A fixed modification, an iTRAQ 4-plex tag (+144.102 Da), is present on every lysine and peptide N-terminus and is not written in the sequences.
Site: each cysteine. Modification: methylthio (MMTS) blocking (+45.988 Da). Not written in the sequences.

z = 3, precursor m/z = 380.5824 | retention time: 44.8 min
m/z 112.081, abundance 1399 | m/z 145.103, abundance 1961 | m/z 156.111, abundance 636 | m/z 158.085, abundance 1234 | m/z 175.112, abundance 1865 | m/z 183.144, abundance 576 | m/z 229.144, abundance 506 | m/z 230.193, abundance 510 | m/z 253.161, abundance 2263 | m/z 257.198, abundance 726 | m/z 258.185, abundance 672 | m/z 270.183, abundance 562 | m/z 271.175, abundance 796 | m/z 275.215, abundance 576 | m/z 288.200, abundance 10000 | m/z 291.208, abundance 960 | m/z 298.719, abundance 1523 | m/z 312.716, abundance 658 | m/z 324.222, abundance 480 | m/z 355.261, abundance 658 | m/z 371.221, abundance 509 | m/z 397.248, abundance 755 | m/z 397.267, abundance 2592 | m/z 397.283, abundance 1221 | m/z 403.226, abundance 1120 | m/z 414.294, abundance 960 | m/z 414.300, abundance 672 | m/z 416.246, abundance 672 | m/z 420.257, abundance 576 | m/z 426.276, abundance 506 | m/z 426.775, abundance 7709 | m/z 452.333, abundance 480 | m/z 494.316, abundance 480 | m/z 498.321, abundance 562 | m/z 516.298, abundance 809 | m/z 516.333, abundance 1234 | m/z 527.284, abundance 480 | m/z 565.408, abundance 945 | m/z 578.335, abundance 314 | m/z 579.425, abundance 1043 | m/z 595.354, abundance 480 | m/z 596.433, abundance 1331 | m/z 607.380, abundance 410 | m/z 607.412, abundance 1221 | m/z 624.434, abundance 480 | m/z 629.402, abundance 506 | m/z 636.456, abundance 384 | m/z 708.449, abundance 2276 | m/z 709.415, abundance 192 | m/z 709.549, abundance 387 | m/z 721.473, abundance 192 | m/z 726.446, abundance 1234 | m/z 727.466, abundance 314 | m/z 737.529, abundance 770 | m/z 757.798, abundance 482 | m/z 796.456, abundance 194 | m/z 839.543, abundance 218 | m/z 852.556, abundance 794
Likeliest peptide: LRPLLDLR 0.95
PTMs: only the fixed ones; Molecular formula: C49[13C]3H94N15[15N]O12; Monoisotopic mass: 1138.7308 Da; Explained intensity: 52%; Backbone bonds with an ion: 5 of 7; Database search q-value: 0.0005; Measured neutral mass: 1138.725 Da
Annotation:
271.175: y2-17
288.200: y2
312.716: b4^2
397.267: b2-17
403.226: y3
414.294: b2
426.775: b6^2
494.316: b3-17
596.433: a4
607.412: b4-17
624.434: b4
629.402: y5
708.449: y6-18
709.415: y6-17
726.446: y6
737.529: b5
852.556: b6

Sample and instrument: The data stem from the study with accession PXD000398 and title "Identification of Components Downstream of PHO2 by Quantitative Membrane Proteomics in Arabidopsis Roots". The biological material was derived from Arabidopsis thaliana. The study searched for proteins downstream of the ubiquitin-conjugating enzyme PHO2 in Arabidopsis roots. It used iTRAQ-labelled quantitative membrane proteomics, comparing wild type and the pho2 mutant under two phosphate growth conditions, with SCX-fractionated replicate sets. Sample conditions: material: root; fraction: SCX fraction 48. The digesting enzyme was trypsin. For these measurements the instrument was TripleTOF 5600.